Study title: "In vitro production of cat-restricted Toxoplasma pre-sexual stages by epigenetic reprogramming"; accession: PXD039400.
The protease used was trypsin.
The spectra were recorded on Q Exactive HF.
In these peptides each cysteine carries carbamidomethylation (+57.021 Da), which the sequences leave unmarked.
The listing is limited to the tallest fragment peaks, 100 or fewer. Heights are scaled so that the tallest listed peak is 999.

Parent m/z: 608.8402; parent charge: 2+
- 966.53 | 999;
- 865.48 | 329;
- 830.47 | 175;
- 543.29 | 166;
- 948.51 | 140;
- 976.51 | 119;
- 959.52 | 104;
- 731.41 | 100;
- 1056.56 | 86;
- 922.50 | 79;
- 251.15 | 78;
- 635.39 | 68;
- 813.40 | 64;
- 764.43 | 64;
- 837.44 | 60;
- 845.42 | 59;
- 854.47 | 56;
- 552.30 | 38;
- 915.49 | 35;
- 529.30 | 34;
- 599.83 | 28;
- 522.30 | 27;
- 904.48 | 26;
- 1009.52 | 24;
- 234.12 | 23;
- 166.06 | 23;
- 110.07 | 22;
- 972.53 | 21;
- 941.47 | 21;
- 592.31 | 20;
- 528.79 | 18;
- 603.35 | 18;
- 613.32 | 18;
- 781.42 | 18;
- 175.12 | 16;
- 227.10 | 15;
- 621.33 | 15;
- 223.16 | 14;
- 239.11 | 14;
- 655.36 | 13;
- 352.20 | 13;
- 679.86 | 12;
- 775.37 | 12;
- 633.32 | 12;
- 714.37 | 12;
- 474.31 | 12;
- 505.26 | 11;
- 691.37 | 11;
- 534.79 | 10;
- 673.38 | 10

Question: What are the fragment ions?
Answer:
175.12	y1
522.30	y4
635.39	y5
764.43	y6
865.48	y7
966.53	y8
552.30	y9²⁺
251.15	b2
352.20	b3
948.51	y8-H2O
543.29	y9-H2O²⁺
223.16	a2
599.83	prec-H2O²⁺
239.11	int(HT)
110.07	imm H

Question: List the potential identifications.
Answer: {"IHTTELFVTR": "very strong"}